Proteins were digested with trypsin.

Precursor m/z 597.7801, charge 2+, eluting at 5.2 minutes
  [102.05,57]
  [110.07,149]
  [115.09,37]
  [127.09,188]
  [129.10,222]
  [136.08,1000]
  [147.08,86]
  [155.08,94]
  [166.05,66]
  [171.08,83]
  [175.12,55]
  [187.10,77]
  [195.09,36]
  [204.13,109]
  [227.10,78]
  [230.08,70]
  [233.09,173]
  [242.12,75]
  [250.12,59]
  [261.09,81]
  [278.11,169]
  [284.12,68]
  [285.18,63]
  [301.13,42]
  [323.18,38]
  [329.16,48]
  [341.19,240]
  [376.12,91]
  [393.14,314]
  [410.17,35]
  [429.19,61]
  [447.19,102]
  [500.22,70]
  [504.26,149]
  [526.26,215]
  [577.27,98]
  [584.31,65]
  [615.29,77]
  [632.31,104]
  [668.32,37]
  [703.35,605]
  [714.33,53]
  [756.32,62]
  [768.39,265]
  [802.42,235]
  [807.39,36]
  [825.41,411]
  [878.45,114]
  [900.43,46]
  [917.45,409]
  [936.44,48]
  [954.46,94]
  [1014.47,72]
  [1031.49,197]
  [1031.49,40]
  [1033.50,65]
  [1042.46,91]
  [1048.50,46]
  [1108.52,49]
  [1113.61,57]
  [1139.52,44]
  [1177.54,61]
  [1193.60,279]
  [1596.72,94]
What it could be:
1. YNDVAQYHGK (very high, 99%)
Modified residues: none; Elemental formula: C53H75N15O17; Theoretical neutral mass: 1193.5465 Da; Error: -0.7 ppm; Explained intensity: 51%; Bonds covered: 8 of 9; Observed mass: 1193.546 Da; Order not fixed by the main ion series: G9-K10
Fragment annotation:
136.08 imm. Y
703.35 y(6)
917.45 y(8)
393.14 b(3)
341.19 y(3)
802.42 y(7)
1031.49 y(9)
278.11 b(2)
110.07 imm. H
504.26 y(4)
204.13 y(2)
632.31 y(5)
261.09 b(2)-NH3
615.29 y(5)-NH3
1014.47 y(9)-NH3
230.08 int(ND)
500.22 int(AQYH)
429.19 int(QYH)
250.12 a(2)
323.18 y(3)-H2O
195.09 int(HG)